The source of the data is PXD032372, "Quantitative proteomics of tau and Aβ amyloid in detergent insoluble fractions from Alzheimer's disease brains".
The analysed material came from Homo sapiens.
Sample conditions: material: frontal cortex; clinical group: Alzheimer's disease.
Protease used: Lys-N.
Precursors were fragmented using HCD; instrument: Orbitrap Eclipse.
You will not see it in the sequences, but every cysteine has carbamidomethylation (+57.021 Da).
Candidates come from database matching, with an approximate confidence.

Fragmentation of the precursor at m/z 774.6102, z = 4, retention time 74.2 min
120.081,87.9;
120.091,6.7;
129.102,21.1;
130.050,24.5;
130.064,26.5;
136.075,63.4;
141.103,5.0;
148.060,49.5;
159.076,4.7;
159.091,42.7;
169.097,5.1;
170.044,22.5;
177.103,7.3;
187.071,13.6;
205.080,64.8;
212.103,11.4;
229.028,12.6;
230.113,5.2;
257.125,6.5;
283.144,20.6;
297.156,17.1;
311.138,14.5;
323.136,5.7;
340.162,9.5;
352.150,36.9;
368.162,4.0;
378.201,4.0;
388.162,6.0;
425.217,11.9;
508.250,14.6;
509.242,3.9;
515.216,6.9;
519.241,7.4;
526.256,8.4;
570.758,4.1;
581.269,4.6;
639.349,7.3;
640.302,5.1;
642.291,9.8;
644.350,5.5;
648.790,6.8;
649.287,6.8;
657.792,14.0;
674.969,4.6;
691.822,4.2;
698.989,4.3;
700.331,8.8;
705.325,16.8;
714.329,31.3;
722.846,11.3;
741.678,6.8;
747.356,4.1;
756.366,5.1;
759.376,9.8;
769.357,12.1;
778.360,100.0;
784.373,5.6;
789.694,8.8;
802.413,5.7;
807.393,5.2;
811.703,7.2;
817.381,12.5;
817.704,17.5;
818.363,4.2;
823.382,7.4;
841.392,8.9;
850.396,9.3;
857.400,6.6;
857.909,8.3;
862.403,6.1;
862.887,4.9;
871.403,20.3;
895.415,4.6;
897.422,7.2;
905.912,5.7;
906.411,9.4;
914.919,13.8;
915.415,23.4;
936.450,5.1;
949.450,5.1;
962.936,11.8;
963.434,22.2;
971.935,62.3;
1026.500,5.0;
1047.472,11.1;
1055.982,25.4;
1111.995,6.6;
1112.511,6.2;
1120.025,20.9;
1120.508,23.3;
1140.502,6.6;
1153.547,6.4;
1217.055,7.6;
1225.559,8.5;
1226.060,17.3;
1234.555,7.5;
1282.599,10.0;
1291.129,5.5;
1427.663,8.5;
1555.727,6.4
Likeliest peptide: KCQVKDHEDSSLQWSNPAQQTLYFGE
Probability correct: 0.99
Modifications: only the fixed ones; Theoretical neutral mass: 3094.4091 Da; Precursor mass error: +0.8 ppm; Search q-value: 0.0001; Organism: Homo sapiens; Neutral mass: 3094.412 Da; Residues whose order the peaks leave open: K1-C2, Q3-K5, H7-D9, P17-A18
Fragment matches:
778.360: b(13)(2+)
120.081: F immonium
205.080: y(2)
136.075: Y immonium
971.935: b(16)(2+)
148.060: y(1)
159.091: W immonium
352.150: y(3)
714.329: b(12)(2+)
1055.982: b(18)(2+)
130.050: y(1)-H2O
915.415: b(23)(3+)
963.434: b(16)-NH3(2+)
1120.025: b(19)(2+)
283.144: int. YF-CO
871.403: b(14)(2+)
1226.060: b(21)-NH3(2+)
297.156: int. PAQ
705.325: b(12)-H2O(2+)
311.138: int. YF
657.792: b(11)(2+)
914.919: b(15)(2+)
187.071: y(2)-H2O
769.357: b(13)-H2O(2+)
425.217: int. PAQQ
962.936: b(16)-H2O(2+)
212.103: int. NP
1047.472: b(18)-NH3(2+)
1282.599: b(22)-NH3(2+)
759.376: b(6)
906.411: b(15)-NH3(2+)
789.694: b(20)(3+)
1225.559: b(21)-H2O(2+)
1427.663: b(12)
1234.555: b(21)(2+)
823.382: b(21)(3+)
519.241: b(13)(3+)
639.349: int. PAQQTL
515.216: y(4)
648.790: b(11)-H2O(2+)
649.287: b(11)-NH3(2+)
1140.502: b(9)
857.400: y(7)
257.125: int. QQ
1555.727: b(13)
1153.547: y(10)
1112.511: a(9)
862.403: b(14)-H2O(2+)
388.162: int. CQV
905.912: b(15)-H2O(2+)
1291.129: b(22)(2+)
644.350: b(5)
230.113: int. QT
169.097: int. PA
936.450: y(24)(3+)
141.103: int. PA-CO
862.887: b(14)-NH3(2+)
581.269: b(14)(3+)
570.758: b(9)(2+)
368.162: int. YFG
378.201: int. TLY